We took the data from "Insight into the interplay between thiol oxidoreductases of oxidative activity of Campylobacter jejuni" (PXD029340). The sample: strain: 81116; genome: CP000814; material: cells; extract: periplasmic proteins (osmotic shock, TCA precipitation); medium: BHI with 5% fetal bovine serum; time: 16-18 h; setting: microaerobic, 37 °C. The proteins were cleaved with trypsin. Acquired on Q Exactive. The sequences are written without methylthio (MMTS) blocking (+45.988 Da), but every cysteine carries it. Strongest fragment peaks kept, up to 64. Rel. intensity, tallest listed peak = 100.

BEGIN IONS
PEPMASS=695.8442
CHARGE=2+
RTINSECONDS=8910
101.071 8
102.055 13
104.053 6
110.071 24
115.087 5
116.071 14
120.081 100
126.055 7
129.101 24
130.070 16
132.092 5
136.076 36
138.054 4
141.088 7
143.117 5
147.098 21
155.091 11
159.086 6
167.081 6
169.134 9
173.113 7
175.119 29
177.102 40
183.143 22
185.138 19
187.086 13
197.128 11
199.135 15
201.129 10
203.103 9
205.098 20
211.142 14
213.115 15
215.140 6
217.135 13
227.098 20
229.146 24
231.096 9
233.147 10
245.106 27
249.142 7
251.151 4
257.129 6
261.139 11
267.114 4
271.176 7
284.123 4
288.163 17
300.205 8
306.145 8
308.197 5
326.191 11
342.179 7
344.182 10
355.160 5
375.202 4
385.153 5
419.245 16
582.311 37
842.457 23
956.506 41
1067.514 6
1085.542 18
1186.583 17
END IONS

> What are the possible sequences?
GFTENFLYMLR (confidence 99%)

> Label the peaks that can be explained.
102.055 → Imm-E
104.053 → Imm-M
120.081 → Imm-F
136.076 → Imm-Y
175.119 → y1
177.102 → a2
187.086 → b2-H2O
203.103 → TE-CO internal
205.098 → b2
231.096 → TE internal
271.176 → y2-NH3
306.145 → b3
375.202 → NFL internal
419.245 → y3
582.311 → y4
842.457 → y6
956.506 → y7
1085.542 → y8
1186.583 → y9

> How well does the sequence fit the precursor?
Referenced to the computed m/z of 695.8448, the error is -0.9 ppm.